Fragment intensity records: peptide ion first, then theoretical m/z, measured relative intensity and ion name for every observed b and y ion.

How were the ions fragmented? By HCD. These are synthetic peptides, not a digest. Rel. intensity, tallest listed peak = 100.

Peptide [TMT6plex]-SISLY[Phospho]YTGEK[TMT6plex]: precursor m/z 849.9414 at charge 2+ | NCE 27
317.20 42 b1
376.28 64 y1
430.29 100 b2
505.32 11 y2
517.32 35 b3
562.34 30 y3
630.40 27 b4
663.39 16 y4
826.45 23 y5
873.43 18 b5
1036.50 8 b6
1069.48 16 y6
1182.56 18 y7
1269.60 47 y8
1323.61 17 b9
1382.68 9 y9

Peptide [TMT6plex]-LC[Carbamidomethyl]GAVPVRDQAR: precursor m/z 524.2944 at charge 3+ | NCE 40
175.12 100 y1
246.16 6 y2
343.25 24 b1
374.21 53 y3
421.24 15 y7++
470.77 5 y8++
489.24 15 y4
503.28 18 b2
534.80 11 y10++
541.82 6 b8++
560.31 64 b3
599.33 23 b9++
614.81 18 y11++
631.34 98 b4
663.36 13 b10++
698.88 11 b11++
730.41 32 b5
841.46 8 y7

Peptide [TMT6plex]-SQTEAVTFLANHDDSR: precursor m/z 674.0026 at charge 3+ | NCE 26
262.15 86 y2
464.22 14 y8++
588.28 14 y10++
675.35 14 b4
743.31 43 y6
746.39 43 b5
814.34 57 y7
845.46 43 b6
879.93 100 b14++
927.43 29 y8
946.50 29 b7
1074.50 14 y9
1093.57 14 b8
1175.54 14 y10

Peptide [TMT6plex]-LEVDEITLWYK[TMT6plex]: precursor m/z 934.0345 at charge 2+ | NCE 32
343.25 57 b1
376.28 90 y1
472.30 80 b2
539.34 96 y2
571.37 36 b3
686.39 100 b4
725.42 93 y3
815.43 75 b5
838.50 38 y4
928.52 61 b6
939.55 72 y5
1029.57 62 b7
1052.63 29 y6
1142.65 69 b8
1181.68 57 y7
1296.70 34 y8
1328.73 33 b9
1395.77 32 y9
1491.79 18 b10
1524.81 35 y10

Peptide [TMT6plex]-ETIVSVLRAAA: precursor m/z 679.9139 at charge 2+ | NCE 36
161.09 9 y2
232.13 5 y3
359.21 81 b1
388.23 12 y4
460.26 46 b2
501.31 11 y5
564.35 100 b8++
573.34 54 b3
599.87 27 b9++
600.38 21 y6
635.39 44 b10++
672.41 62 b4
687.41 41 y7
759.45 60 b5
786.48 48 y8
858.51 50 b6
899.57 27 y9
971.60 19 b7
1000.61 66 y10

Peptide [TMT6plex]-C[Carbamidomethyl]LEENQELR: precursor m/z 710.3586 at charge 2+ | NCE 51
175.12 87 y1
288.20 43 y2
390.20 100 b1
417.25 4 y3
503.28 44 b2
545.30 3 y4
632.33 54 b3
659.35 6 y5
761.37 24 b4
788.39 4 y6
875.41 10 b5
917.43 1 y7
1003.47 1 b6
1030.52 1 y8

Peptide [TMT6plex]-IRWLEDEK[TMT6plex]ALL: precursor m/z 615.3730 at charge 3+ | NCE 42
132.10 10 y1
245.19 10 y2
250.18 24 b2++
343.22 4 b3++
343.25 11 b1
399.76 4 b4++
464.28 16 b5++
499.36 10 b2
521.80 100 b6++
586.32 18 b7++
751.43 7 y10++
764.95 19 b8++
798.52 3 b4
800.47 7 b9++
802.52 18 y5
917.55 9 y6
927.56 5 b5
1042.59 21 b6
1046.59 6 y7
1159.68 3 y8
1171.63 12 b7
1345.76 3 y9

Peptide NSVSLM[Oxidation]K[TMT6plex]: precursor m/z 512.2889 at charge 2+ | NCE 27
202.08 23 b2
301.15 40 b3
362.22 20 y4++
376.28 35 y1
388.18 12 b4
411.75 32 y5++
455.27 7 y6++
523.31 58 y2
636.40 26 y3
723.43 100 y4
822.50 11 y5

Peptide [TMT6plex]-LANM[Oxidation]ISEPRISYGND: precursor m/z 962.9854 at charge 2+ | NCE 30
343.25 33 b1
414.29 17 b2
528.33 17 b3
629.34 6 b9++
675.37 6 b4
788.45 11 b5
896.47 17 b14++
921.44 100 y8
1004.53 33 b7
1137.52 17 y10
1250.60 6 y11

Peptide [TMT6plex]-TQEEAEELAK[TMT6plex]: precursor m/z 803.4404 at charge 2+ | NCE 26
331.22 60 b1
376.28 100 y1
447.31 82 y2
459.28 44 b2
560.40 68 y3
588.32 66 b3
689.44 59 y4
717.36 64 b4
788.40 38 b5
818.48 45 y5
889.52 74 y6
917.44 62 b6
1018.56 50 y7
1046.48 88 b7
1147.60 28 y8
1159.57 66 b8
1230.61 69 b9
1275.66 42 y9

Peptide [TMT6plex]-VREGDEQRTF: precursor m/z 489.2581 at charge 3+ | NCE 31
166.09 17 y1
243.17 7 b2++
267.13 10 y2
307.69 3 b3++
329.24 7 b1
336.21 3 b4++
393.72 100 b5++
423.24 10 y3
458.24 40 b6++
522.27 20 b7++
551.29 40 y4
569.27 3 y9++
680.34 50 y5
795.36 7 y6
852.38 13 y7
981.43 7 y8